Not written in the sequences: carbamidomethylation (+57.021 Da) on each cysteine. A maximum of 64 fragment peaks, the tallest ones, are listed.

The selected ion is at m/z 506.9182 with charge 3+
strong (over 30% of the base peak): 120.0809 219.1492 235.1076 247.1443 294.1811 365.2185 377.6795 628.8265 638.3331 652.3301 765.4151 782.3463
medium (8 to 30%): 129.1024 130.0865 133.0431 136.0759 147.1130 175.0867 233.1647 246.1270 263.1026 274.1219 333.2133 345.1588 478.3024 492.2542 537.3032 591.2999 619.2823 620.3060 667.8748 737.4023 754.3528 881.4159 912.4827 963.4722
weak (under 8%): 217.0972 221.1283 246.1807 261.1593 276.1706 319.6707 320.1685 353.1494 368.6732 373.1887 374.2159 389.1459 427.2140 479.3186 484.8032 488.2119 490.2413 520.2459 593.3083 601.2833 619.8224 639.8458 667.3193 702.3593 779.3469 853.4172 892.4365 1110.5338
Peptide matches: {"DFAREYVCLAFK": "99%"}
Elemental formula: C70H103N17O19S | Calculated monoisotopic mass: 1517.7337 Da | Explained intensity: 57% | Neutral mass: 1517.733 Da | Residues whose order the peaks leave open: none
Annotated peaks: y1+ at 147.1130 | y2+ at 294.1811 | y3+ at 365.2185 | y4+ at 478.3024 | y5+ at 638.3331 | y5++ at 319.6707 | y6+ at 737.4023 | y9++ at 593.3083 | y10++ at 628.8265 | y11++ at 702.3593 | b2+ at 263.1026 | b4+ at 490.2413 | b5+ at 619.2823 | b6+ at 782.3463 | b7+ at 881.4159 | y1-H2O+ at 129.1024 | y1-NH3+ at 130.0865 | y2-H2O+ at 276.1706 | y10-H2O++ at 619.8224 | a2+ at 235.1076 | a6+ at 754.3528 | a7+ at 853.4172 | int. CL-CO at 246.1270 | int. CL at 274.1219 | int. CLA at 345.1588 | int. VCL at 373.1887 | imm F at 120.0809 | imm C(cam) at 133.0431 | imm Y at 136.0759

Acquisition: Sample details: run type: standard. Fragmented using HCD. These are synthetic peptides, not a digest.